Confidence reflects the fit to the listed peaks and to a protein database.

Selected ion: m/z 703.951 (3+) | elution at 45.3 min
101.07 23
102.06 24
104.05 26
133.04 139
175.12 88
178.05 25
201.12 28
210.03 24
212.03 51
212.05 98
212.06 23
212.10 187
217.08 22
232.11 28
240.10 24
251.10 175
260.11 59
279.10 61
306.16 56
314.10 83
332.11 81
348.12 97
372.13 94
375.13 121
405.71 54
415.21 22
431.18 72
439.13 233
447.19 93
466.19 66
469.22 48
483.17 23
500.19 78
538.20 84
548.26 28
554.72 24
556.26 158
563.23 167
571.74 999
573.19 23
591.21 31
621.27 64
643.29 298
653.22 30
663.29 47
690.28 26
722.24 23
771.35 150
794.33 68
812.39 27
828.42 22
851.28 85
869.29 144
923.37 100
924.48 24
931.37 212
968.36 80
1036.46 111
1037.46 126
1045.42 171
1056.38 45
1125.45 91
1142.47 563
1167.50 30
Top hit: DYC[Carbamidomethyl]VDSEVPNC[Carbamidomethyl]QSSYMR (confident)
Formula: C85H128N24O33S3
Calculated monoisotopic mass: 2108.8238 Da
Share of listed intensity explained: 80%
Protein match: ETS translocation variant 5 (ETV5, P41161)
Species: Homo sapiens
Neutral mass: 2108.831 Da
Residues the ladder does not order: D1-Y2, S6-E7
Assignments: 101.07 [imm(Q)]; 102.06 [imm(E)]; 104.05 [imm(M)]; 133.04 [imm(C(cam))]; 175.12 [y1]; 212.10 [int(PN)]; 217.08 [int(SE)]; 232.11 [int(C[Carbamidomethyl]V-CO)]; 251.10 [a2]; 260.11 [int(C[Carbamidomethyl]V)]; 279.10 [b2]; 306.16 [y2]; 314.10 [int(DSE-H2O)]; 332.11 [int(DSE)]; 372.13 [int(PNC[Carbamidomethyl])]; 375.13 [int(C[Carbamidomethyl]VD)]; 431.18 [int(VDSE)]; 439.13 [b3]; 466.19 [y7++]; 469.22 [y3]; 500.19 [int(PNC[Carbamidomethyl]Q)]; 538.20 [b4]; 556.26 [y4]; 563.23 [y9-NH3++]; 571.74 [y9++]; 621.27 [y10++]; 643.29 [y5]; 653.22 [b5]; 722.24 [b6-H2O]; 771.35 [y6]; 851.28 [b7-H2O]; 869.29 [b7]; 931.37 [y7]; 968.36 [b8]; 1045.42 [y8]; 1125.45 [y9-NH3]; 1142.47 [y9]

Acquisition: Organism of origin: Homo sapiens. The digesting enzyme was trypsin. Fragmentation = HCD.